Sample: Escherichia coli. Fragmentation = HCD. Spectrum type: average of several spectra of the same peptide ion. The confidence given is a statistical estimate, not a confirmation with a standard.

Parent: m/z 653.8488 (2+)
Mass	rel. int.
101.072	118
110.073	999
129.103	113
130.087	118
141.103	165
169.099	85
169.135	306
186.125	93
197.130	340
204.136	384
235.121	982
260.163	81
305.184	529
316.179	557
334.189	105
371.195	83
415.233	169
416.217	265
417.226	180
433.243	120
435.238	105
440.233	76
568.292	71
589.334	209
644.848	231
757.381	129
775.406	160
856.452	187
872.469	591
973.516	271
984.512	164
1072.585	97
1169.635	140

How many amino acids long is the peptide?
Number of residues: 12.

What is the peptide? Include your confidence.
HPVTPWGVQTKG (confidence 99%)

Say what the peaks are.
[(101.07, "imm Q"), (110.07, "imm H"), (169.14, "int PV-CO"), (186.13, "y2-H2O+"), (197.13, "int PV"), (204.14, "y2+"), (235.12, "b2+"), (305.18, "y3+"), (316.18, "b3-H2O+"), (334.19, "b3+"), (415.23, "y4-H2O+"), (416.22, "y4-NH3+"), (417.23, "b4-H2O+"), (433.24, "y4+"), (435.24, "b4+"), (440.23, "int PWGV"), (568.29, "int PWGVQ"), (589.33, "y6+"), (644.85, "prec-H2O++"), (757.38, "b7-H2O+"), (856.45, "b8-H2O+"), (872.47, "y8+"), (973.52, "y9+"), (984.51, "b9-H2O+"), (1072.59, "y10+"), (1169.64, "y11+")]

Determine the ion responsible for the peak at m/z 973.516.
Assignment for m/z 973.516: y9+, i.e. the last 9 residues (TPWGVQTKG), charge 1+.

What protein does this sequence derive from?
Large ribosomal subunit protein uL2 (rplB, P60422), residues 243 to 254.

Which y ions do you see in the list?
y2, y3, y4, y6, y8, y9, y10 and y11.